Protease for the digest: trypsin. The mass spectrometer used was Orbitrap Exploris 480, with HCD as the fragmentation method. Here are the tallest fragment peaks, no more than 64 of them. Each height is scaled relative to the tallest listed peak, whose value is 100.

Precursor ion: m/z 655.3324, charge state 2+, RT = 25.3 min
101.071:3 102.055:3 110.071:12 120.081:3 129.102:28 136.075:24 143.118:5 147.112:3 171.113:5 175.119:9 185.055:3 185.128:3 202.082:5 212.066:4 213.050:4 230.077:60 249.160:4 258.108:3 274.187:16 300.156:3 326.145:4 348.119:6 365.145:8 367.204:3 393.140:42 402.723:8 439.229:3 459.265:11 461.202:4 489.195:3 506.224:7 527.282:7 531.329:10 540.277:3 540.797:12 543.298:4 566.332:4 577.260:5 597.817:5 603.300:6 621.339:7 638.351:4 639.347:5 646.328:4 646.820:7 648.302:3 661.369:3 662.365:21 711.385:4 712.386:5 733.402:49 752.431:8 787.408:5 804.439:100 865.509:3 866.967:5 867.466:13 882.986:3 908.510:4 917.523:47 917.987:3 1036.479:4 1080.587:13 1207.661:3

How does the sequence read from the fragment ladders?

Precursor (2+) at m/z 655.3324: neutral mass 1308.650 Da.

Take water plus a proton (19.018) as the start and read the y series from the C-terminus:
y1 175.119: +156.101 = R
y2 274.187: +99.068 = V
y4 531.329: +257.142 = perhaps E + K, or R + T (order unknown)
y5 662.365: +131.036 = M
y6 733.402: +71.037 = A
y7 804.439: +71.037 = A
y8 917.523: +113.084 = L/I
y9 1080.587: +163.064 = Y
Last y ion to whole peptide (MH+): 229.07 = perhaps D + N (order unknown)

b ladder, starting at 1.007 for a proton, read from the N-terminus:
b2 230.077: +229.070 = perhaps D + N (order unknown)
b3 393.140: +163.063 = Y
b4 506.224: +113.084 = L/I
b5 577.260: +71.036 = A
b6 648.302: +71.042 = A
b? 1036.479: +388.177 = a gap, left open
Last b ion to whole peptide (MH+, less water): 255.17 = perhaps R + V (order unknown)

The steps fix (229.070 Da)YLAAM(257.142 Da)VR, where a mass stands for residues that they leave open. I and L are not distinguished.

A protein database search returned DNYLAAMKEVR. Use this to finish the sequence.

DN weighs 229.070, for the gap of 229.070.
KE weighs 257.138, for the gap of 257.142.
Whole peptide: calculated 1308.650 Da, measured 1308.650.

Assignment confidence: 99%
Labelled peaks: {"102.055": "immonium E", "136.075": "immonium Y", "175.119": "y1", "185.128": "internal-LA", "202.082": "a2", "212.066": "b2-H2O", "213.050": "b2-NH3", "230.077": "b2", "274.187": "y2", "365.145": "a3", "367.204": "y6++", "393.140": "b3", "402.723": "y7++", "459.265": "y8++", "489.195": "b4-NH3", "506.224": "b4", "531.329": "y4", "540.797": "y9++", "577.260": "b5", "597.817": "y10++", "646.328": "precursor-H2O++", "646.820": "precursor-NH3++", "648.302": "b6", "662.365": "y5", "733.402": "y6", "787.408": "y7-NH3", "804.439": "y7", "917.523": "y8", "1036.479": "b9", "1080.587": "y9"}